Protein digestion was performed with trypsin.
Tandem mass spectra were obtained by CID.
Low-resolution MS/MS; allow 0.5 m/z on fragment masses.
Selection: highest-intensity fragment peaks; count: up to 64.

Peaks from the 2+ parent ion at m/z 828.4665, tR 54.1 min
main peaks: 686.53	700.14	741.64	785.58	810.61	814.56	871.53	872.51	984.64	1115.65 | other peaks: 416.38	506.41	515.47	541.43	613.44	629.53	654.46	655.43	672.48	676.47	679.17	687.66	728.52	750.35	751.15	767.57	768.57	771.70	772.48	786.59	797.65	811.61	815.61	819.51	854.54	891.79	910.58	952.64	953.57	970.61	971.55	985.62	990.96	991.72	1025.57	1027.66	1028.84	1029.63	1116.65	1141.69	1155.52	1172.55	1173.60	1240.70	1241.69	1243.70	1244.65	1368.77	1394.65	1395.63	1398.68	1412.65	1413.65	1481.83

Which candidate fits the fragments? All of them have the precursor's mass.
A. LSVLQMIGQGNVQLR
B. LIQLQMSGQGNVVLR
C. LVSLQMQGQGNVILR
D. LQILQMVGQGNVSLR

Choose A, LSVLQMIGQGNVQLR. Matching b and y ions: 21 for A, 6 for B, 10 for C and 3 for D.

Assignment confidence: very strong, 99%
What each peak is: 416.38 = y3 | 515.47 = y4 | 541.43 = b5 | 629.53 = y5 | 654.46 = b6-H2O | 672.48 = b6 | 679.17 = y12^2 | 686.53 = y6 | 687.66 = y6 13C | 728.52 = y13^2 | 767.57 = b7-H2O | 785.58 = b7 | 786.59 = b7 13C | 797.65 = y7-NH3 | 814.56 = y7 | 815.61 = y7 13C | 819.51 = parent-H2O^2 | 854.54 = y8-NH3 | 871.53 = y8 | 872.51 = y8 13C | 952.64 = b9-H2O | 970.61 = b9 | 971.55 = b9 13C | 984.64 = y9 | 985.62 = y9 13C | 1027.66 = b10 | 1115.65 = y10 | 1116.65 = y10 13C | 1141.69 = b11 | 1240.70 = b12 | 1241.69 = b12 13C | 1243.70 = y11 | 1244.65 = y11 13C | 1368.77 = b13 | 1481.83 = b14